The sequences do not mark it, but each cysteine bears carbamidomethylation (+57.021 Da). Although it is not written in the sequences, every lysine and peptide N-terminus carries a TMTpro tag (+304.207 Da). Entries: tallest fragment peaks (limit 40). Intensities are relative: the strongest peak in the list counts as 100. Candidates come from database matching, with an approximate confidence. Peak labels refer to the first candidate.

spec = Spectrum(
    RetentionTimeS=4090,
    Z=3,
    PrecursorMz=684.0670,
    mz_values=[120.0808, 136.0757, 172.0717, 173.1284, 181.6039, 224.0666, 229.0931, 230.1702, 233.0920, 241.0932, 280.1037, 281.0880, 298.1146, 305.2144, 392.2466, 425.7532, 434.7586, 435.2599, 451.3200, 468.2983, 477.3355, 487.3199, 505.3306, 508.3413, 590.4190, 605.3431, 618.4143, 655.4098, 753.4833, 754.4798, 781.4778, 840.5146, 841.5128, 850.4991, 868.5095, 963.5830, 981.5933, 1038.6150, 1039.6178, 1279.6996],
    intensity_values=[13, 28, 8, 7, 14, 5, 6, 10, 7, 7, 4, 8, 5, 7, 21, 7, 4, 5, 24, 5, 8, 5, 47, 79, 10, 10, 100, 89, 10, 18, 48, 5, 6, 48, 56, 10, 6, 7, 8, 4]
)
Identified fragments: 120.0808 Imm-F; 136.0757 Imm-Y; 172.0717 GN internal; 229.0931 GNG internal; 305.2144 tag ion; 392.2466 b1; 451.3200 y1; 477.3355 a2; 487.3199 b2-18; 505.3306 b2; 508.3413 y2; 590.4190 a3; 618.4143 b3; 655.4098 y3; 753.4833 a4; 754.4798 y4; 781.4778 b4; 840.5146 a5; 841.5128 y5; 850.4991 b5-18; 868.5095 b5; 963.5830 b6-18; 981.5933 b6; 1038.6150 b7; 1039.6178 b7 iso1
Top candidate: SLLYSIGNGSVFGK - secure
Elemental formula: C82[13C]14H154N18[15N]4O26 | Monoisotopic mass: 2049.1756 Da | Error: +1.8 ppm | Intensity explained: 87% | Backbone bonds with an ion: 12 of 13 | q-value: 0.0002 | Source protein: Malate dehydrogenase, cytoplasmic (Mdh1, P14152) | Measured neutral mass: 2049.179 Da

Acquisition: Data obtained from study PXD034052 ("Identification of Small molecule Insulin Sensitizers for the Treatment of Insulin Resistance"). Biological source: Mus musculus. Sample conditions: multiplex: pooled TMTpro-16plex channels of mixed experimental conditions. Peptides were generated by digestion with trypsin. Fragmentation was carried out by HCD, with Orbitrap Eclipse as the instrument.